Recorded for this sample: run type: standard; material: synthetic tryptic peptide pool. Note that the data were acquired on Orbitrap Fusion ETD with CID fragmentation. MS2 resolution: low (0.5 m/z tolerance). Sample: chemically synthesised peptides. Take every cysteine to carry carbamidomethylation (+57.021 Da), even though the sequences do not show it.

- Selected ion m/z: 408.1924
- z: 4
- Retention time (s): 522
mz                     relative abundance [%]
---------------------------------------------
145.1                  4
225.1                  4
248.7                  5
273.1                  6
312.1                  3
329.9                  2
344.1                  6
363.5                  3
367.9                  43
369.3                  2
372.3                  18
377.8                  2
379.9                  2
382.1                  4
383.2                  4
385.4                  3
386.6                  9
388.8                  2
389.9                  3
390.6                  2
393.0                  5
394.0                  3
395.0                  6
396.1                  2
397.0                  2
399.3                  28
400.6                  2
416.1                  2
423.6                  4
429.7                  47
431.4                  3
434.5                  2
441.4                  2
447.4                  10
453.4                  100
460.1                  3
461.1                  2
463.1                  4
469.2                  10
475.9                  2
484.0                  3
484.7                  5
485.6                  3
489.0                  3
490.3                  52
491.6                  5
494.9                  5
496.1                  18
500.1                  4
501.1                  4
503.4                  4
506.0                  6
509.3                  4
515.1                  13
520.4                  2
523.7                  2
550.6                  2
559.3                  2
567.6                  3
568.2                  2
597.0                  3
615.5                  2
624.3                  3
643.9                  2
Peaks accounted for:
  312.1 y2 +HR
  383.2 y3 +A
  367.9 y10³⁺
  429.7 y12³⁺ +GE
  515.1 y15³⁺ +GQA
  145.1 b2 +SG
  273.1 b3 +Q
  344.1 b4 +A
  447.4 y13-H2O³⁺
  453.4 y13³⁺ or y8²⁺
  496.1 y14³⁺ or y4
Candidate peptides:
- SGQAGEGHHTGDLAHR | 0.99
Mods: none; Molecular formula: C65H100N26O24; Theoretical neutral mass: 1628.7404 Da; Cleavage: one end was not made by the enzyme